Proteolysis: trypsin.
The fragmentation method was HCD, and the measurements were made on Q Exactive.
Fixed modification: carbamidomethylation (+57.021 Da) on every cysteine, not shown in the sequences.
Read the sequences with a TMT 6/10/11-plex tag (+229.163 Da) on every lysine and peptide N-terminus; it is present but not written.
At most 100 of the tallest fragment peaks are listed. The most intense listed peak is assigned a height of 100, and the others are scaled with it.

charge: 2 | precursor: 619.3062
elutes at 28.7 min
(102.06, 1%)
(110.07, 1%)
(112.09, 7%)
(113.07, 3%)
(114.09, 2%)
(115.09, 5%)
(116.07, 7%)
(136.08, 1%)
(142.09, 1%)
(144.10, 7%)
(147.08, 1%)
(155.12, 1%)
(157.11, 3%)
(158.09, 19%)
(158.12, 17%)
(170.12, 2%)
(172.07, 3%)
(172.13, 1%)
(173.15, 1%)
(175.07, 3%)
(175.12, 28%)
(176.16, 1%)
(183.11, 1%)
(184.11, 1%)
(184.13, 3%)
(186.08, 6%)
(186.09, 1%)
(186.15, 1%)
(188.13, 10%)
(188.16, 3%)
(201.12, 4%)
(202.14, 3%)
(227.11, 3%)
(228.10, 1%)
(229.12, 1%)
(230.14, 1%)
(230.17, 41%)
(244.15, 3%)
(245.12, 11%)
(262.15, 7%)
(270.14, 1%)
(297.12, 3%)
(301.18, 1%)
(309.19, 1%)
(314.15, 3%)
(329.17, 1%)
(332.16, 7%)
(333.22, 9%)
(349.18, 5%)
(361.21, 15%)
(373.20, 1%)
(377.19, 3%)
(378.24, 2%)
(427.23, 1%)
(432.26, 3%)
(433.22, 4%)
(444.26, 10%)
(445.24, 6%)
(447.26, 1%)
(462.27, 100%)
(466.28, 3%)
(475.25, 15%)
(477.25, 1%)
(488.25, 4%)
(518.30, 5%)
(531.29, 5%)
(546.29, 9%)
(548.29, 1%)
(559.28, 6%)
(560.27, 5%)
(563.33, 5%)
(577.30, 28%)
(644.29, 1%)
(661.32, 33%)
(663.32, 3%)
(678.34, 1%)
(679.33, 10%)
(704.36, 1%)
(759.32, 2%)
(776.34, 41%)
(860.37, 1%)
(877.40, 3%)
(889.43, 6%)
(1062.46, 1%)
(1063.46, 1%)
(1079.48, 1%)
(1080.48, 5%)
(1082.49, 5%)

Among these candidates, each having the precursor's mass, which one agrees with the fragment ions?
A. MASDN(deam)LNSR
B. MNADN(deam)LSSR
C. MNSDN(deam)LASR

MNADN(deam)LSSR (B). Matched b and y ions: 4 for A, 12 for B and 5 for C.

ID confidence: 99%
Ion assignments: 112.09 -> imm. R-17 | 147.08 -> internal SS-28 | 157.11 -> y1-18 | 158.09 -> y1-17 | 175.07 -> internal SS | 175.12 -> y1 | 183.11 -> internal LS-18 | 186.09 -> internal NA | 201.12 -> internal LS | 229.12 -> internal N(deam)L | 230.17 -> whole tag | 245.12 -> y2-17 | 262.15 -> y2 | 332.16 -> y3-17 | 333.22 -> a1 | 349.18 -> y3 | 361.21 -> b1 | 444.26 -> y4-18 | 445.24 -> y4-17 | 447.26 -> a2 | 462.27 -> y4 | 475.25 -> b2 | 518.30 -> a3 | 546.29 -> b3 | 559.28 -> y5-18 | 560.27 -> y5-17 | 577.30 -> y5 | 644.29 -> b4-17 | 661.32 -> b4 | 759.32 -> b5-17 | 776.34 -> b5 | 860.37 -> y8-17 | 877.40 -> y8 | 889.43 -> b6